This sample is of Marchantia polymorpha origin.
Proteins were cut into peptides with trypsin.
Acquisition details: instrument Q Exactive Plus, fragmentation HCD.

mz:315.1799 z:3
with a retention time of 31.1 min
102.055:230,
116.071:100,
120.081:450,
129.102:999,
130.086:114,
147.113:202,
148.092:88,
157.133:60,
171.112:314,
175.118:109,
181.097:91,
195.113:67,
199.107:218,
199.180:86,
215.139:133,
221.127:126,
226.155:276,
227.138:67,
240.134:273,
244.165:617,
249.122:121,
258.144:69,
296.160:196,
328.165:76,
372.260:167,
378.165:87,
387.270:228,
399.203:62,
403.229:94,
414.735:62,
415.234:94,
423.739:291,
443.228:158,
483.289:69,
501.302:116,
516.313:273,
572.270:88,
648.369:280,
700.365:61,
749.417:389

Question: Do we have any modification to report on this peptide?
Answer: No, there is none to report.

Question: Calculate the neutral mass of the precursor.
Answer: It is 942.518 Da, since (m/z − 1.00728) × 3 gives that value.

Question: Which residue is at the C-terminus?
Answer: Lysine [K].

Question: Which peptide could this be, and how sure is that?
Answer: TFPEKPPK, probability 99%

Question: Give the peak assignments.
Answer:
ion	m/z
Imm-E	102.055
Imm-F	120.081
y1-H2O	129.102
y1-NH3	130.086
y1	147.113
y3 2+	171.112
a2	221.127
y2-H2O	226.155
y2-NH3	227.138
y2	244.165
b2	249.122
b3-H2O	328.165
b6	700.365

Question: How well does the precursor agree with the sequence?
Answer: Error in ppm: +0.4 (calculated m/z 315.1798).

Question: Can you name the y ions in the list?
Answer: y1, y2 and y3.